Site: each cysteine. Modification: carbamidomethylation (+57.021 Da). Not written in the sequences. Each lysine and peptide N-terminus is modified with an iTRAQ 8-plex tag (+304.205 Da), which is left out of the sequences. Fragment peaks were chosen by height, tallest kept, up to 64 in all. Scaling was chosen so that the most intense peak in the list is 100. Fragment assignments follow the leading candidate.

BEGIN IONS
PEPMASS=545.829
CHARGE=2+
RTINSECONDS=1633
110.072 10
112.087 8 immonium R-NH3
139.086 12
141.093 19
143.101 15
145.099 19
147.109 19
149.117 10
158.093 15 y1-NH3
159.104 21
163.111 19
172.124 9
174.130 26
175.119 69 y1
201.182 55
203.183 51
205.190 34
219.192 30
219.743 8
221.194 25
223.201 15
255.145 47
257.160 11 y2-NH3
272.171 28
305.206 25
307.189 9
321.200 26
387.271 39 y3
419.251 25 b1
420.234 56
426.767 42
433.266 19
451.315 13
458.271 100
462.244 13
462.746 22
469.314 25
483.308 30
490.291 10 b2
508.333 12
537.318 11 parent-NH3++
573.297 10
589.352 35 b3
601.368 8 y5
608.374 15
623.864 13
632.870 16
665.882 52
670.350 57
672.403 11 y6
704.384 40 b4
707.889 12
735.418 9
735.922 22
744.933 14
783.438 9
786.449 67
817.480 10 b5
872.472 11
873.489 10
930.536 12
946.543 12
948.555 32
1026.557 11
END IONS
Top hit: NAVDIVR (98%)
Mods: only the fixed ones
Chemical formula: C40[13C]7H83N14[15N]O14
Calculated mass: 1089.6449 Da
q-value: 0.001
From protein: chitin synthase (C7M84_016262, A0A423SNI8)
Protein positions: 1325-1331
Precursor neutral mass: 1089.643 Da

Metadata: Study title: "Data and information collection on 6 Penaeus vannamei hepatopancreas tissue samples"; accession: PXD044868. The sample is from Penaeus vannamei. The proteins had been digested by trypsin. The peptides were measured on Q Exactive HF.